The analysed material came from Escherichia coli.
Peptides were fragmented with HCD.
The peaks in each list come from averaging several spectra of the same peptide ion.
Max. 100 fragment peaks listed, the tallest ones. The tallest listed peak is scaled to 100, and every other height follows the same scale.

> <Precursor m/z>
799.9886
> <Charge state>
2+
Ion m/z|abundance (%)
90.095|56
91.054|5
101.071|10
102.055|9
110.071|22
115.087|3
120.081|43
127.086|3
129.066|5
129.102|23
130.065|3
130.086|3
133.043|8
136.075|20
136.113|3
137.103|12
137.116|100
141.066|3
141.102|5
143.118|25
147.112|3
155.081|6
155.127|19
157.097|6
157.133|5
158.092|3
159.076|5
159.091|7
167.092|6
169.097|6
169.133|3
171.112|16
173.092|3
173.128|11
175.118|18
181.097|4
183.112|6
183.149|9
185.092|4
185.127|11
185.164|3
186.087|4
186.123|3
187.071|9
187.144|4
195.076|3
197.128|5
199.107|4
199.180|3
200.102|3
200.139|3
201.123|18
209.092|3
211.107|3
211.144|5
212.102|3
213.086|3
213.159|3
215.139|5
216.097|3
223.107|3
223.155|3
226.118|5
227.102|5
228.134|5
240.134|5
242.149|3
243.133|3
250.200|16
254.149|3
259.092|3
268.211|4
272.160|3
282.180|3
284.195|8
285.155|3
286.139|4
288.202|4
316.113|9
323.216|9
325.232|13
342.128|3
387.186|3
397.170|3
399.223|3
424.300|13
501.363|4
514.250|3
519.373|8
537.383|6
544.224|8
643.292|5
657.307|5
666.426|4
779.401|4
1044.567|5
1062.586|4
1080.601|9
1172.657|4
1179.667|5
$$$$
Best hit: GIIK[+8.0142]VGEEVEIVGIK[+8.0142]
Probability correct: 99%
Other candidates: none
Molecular formula: C60[13C]12H127N13[15N]4O22
Monoisotopic mass: 1597.9626 Da
Explained intensity: 32%
Backbone bonds with an ion: 10 of 14
Order not fixed by the main ion series: G1-I2, G6-V9
Fragment ions: 155.127 = y1+; 268.211 = y2+; 325.232 = y3+; 424.300 = y4+; 537.383 = y5+; 666.426 = y6+; 1080.601 = y10+; 1179.667 = y11+; 171.112 = b2+; 284.195 = b3+; 519.373 = b5+; 1062.586 = b10+; 137.116 = y1-H2O+; 250.200 = y2-H2O+; 501.363 = b5-H2O+; 143.118 = a2+; 102.055 = immonium E